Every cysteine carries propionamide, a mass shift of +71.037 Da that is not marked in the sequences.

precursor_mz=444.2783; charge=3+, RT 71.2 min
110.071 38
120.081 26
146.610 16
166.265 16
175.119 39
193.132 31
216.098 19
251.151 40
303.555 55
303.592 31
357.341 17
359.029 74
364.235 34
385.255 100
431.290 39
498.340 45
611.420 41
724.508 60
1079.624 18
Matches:
1. NEILHLILPLR (prob. 0.99)
Monoisotopic mass: 1329.8133 Da
Cleavages seen: 6 of 10
Residues the ladder does not order: N1-L4, P9-L10
Interpreted peaks: immonium H = 110.071, y1 = 175.119, y3^2+ = 193.132, a2 = 216.098, internal LH = 251.151, internal ILH = 364.235, y3 = 385.255, y7^2+ = 431.290, y4 = 498.340, y5 = 611.420, y6 = 724.508

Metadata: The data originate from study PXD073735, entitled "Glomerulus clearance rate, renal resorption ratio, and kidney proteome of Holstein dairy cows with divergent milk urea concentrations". Taxonomy: Bos taurus. Sample conditions: strain: German Holstein; material: kidney cortex and medulla; medium: total mixed ration, 15% crude protein. Protein cleavage by trypsin. MS used: Q Exactive HF.